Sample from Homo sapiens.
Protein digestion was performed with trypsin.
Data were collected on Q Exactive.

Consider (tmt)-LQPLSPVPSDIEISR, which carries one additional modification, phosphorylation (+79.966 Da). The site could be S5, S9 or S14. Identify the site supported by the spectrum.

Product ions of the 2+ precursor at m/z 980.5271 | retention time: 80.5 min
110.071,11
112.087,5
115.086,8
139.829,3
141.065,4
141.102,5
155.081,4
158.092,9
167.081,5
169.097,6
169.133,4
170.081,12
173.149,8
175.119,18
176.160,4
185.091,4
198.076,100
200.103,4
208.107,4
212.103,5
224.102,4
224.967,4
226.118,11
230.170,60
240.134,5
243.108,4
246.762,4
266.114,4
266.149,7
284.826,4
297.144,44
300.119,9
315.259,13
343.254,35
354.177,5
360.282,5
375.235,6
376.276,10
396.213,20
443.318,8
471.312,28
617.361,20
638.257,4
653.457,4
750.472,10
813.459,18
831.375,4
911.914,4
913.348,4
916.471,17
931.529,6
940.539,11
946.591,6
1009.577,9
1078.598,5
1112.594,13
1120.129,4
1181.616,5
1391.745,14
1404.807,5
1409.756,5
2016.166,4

For y8 at 916.471 and y10 at 1112.594, S5 gives a match and placement on S9 gives none. With the modification on S5 there is a fit to y5 at 617.361, y8 at 916.471 and y10 at 1112.594; with it on S14 there is not. Position of the modification: S5. Written out: (tmt)-LQPLS(ph)PVPSDIEISR.

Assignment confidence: 0.90
Fragment assignments: 175.119 y1, 375.235 y3, 617.361 y5, 916.471 y8, 1112.594 y10, 343.254 b1, 471.312 b2, 158.092 y1-17, 1181.616 y11-98, 1391.745 y13-98, 750.472 b5-98, 946.591 b7-98, 315.259 a1, 443.318 a2, 931.529 p-98^2, 300.119 PSD internal, 112.087 imm(R-17), 230.170 tag ion